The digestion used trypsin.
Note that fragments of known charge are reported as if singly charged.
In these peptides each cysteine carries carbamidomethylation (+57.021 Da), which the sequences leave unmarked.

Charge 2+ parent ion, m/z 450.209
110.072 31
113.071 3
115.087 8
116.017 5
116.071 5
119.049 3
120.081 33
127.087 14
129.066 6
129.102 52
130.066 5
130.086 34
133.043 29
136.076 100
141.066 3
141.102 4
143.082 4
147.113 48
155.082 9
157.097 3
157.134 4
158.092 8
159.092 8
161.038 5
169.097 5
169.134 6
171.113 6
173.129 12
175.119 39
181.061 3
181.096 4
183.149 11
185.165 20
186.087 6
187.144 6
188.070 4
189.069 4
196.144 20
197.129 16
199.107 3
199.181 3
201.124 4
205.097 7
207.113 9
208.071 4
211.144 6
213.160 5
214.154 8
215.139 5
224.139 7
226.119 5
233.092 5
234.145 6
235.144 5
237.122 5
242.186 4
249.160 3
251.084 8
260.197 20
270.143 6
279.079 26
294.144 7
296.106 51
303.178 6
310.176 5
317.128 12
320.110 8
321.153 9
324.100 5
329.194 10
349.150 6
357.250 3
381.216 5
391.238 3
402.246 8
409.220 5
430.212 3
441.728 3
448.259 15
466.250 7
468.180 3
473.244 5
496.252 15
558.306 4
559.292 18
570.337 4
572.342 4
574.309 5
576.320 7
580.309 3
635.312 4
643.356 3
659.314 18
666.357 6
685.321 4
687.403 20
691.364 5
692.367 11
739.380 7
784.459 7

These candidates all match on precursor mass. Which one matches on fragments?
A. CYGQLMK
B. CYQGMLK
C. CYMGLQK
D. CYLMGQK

B
Totals of matched b and y ions: 5 for A, 7 for B, 4 for C and 4 for D.

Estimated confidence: high, 99%
Fragment ions: 136.08 Imm-Y | 129.10 y1-H2O | 296.11 a2 | 147.11 y1 | 130.09 y1-NH3 | 133.04 a1 | 260.20 y2 | 559.29 y5-NH3 | 448.26 y4 | 317.13 QGM internal | 739.38 y6 | 576.32 y5 | 349.15 YQG internal | 324.10 b2 | 242.19 y2-H2O | 430.21 QGML internal | 391.24 y3